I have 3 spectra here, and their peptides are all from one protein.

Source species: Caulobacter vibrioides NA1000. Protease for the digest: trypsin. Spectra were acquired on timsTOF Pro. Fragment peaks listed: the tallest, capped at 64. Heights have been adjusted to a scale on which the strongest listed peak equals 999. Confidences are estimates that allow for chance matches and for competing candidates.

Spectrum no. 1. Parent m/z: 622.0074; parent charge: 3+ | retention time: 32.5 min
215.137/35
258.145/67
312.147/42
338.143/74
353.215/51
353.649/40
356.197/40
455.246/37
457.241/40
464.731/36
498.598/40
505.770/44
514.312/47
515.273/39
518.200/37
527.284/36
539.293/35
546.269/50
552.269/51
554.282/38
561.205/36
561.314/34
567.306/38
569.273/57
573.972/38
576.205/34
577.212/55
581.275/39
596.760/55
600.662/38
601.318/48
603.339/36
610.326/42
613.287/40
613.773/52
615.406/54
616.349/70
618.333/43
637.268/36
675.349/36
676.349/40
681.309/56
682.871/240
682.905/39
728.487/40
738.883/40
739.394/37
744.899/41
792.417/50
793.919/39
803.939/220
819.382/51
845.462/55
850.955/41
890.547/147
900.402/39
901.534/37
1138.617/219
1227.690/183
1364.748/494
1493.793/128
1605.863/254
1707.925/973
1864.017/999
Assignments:
m/z 890.55: y7
m/z 514.31: y8²⁺
m/z 1227.69: y10
m/z 1364.75: y11
m/z 682.87: y11²⁺
m/z 1493.79: y12
m/z 803.94: y13²⁺
m/z 1707.93: y14
m/z 258.15: b3
m/z 569.27: b10²⁺
m/z 738.88: y12-NH3²⁺
m/z 845.46: y14-H2O²⁺
m/z 353.22: b4-H2O
m/z 793.92: b14-H2O²⁺
m/z 850.96: b15-NH3²⁺
m/z 1864.02: p
Possible sequences: {"GVTLEHAEHYLRPTLK": "confident"}

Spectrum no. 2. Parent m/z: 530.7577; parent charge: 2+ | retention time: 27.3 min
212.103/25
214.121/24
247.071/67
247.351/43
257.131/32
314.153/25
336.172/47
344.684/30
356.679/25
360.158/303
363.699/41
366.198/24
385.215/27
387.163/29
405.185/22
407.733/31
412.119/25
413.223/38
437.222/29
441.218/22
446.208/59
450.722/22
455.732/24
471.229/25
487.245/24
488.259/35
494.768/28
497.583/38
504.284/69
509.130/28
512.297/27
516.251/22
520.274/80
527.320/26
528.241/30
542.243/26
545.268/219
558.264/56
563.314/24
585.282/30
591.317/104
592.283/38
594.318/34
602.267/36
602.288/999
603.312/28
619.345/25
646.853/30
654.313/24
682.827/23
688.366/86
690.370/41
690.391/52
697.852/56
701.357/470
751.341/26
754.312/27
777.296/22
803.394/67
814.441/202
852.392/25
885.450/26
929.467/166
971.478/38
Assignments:
m/z 545.27: y5
m/z 602.29: y6
m/z 701.36: y7
m/z 814.44: y8
m/z 929.47: y9
m/z 247.07: b2
m/z 360.16: b3
m/z 516.25: b5
m/z 528.24: y5-NH3
m/z 441.22: b4-H2O
Possible sequences: {"MDLVGPTGDR": "confident"}
Probable second peptide in the scan: VPPLPDAPDPSDKNK/3 at m/z 530.61, with b6 619.35, y6 688.37, y7 803.39, y9 971.48

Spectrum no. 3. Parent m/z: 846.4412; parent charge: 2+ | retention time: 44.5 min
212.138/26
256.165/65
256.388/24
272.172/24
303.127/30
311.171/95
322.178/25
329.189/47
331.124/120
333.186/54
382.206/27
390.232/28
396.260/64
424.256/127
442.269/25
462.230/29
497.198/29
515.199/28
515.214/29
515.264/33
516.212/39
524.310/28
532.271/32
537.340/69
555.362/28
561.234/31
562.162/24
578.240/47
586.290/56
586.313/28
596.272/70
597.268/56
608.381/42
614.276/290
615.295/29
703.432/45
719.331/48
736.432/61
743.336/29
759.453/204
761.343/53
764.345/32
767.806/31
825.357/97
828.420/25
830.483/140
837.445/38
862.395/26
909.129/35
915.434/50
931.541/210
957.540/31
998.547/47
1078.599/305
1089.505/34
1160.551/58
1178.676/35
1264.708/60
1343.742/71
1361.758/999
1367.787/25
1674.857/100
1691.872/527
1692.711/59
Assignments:
m/z 272.17: y2
m/z 329.19: y3
m/z 442.27: y4
m/z 555.36: y5
m/z 759.45: y7
m/z 830.48: y8
m/z 931.54: y9
m/z 1078.60: y10
m/z 1264.71: y12
m/z 1361.76: y13
m/z 331.12: b4
m/z 515.21: b6
m/z 614.28: b7
m/z 761.34: b8
m/z 862.40: b9
m/z 1343.74: y13-H2O
m/z 497.20: b6-H2O
m/z 596.27: b7-H2O
m/z 743.34: b8-H2O
m/z 915.43: b10-H2O
m/z 303.13: a4
m/z 837.45: p-H2O²⁺
m/z 1691.87: p
Possible sequences: {"GSGEPSVFTAGFILGPR": "confident"}

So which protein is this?
Single-stranded-DNA-specific exonuclease RecJ (recJ, A0A0H3C6L4).

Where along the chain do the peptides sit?
GVTLEHAEHYLRPTLK (57-72), GSGEPSVFTAGFILGPR (297-313), MDLVGPTGDR (540-549).

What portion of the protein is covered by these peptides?
covered=43; length=606 residues; coverage=7%